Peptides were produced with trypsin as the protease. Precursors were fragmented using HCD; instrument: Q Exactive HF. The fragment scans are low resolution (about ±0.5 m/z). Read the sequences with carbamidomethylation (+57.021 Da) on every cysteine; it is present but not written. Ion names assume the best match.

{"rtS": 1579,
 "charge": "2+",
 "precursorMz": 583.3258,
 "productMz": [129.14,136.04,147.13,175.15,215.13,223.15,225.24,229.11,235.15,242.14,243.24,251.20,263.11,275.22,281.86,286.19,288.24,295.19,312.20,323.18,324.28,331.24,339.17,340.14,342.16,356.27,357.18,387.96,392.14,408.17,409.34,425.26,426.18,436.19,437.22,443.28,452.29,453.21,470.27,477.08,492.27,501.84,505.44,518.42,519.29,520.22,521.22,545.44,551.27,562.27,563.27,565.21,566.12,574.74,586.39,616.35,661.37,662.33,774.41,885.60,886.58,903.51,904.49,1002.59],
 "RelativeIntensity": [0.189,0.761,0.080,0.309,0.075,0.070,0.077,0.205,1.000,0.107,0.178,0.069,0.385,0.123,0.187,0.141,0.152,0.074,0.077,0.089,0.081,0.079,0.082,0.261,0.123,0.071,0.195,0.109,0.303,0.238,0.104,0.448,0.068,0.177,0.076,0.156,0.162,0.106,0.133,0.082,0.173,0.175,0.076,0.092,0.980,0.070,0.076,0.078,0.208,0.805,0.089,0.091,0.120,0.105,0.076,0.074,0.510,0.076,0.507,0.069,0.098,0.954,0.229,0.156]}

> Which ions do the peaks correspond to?
  235.15 a2
  903.51 y7
  562.27 y4
  661.37 y5
  774.41 y6
  425.26 y3
  263.11 b2
  175.15 y1
  392.14 b3
  408.17 y3-NH3
  904.49 y7 iso1
  281.86 y4++
  501.84 y8++
  452.29 y7++
  1002.59 y8
  288.24 y2
  387.96 y6++
  563.27 y4 iso1
  331.24 y5++
  662.33 y5 iso1
  505.44 b4
  586.39 b5-H2O
  885.60 y7-H2O
  426.18 y3 iso1

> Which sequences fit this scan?
1) YVELVHHIR | 99%

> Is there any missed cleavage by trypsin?
No site was missed.

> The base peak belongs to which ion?
The peak at m/z 235.15 comes from a2, that is, the first 2 residues (YV), charge 1+, minus CO.

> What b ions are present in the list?
b2, b3 and b4.

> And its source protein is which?
Mitochondrial tRNA methylthiotransferase CDK5RAP1 (CDK5RAP1, Q96SZ6), residues 422 to 430.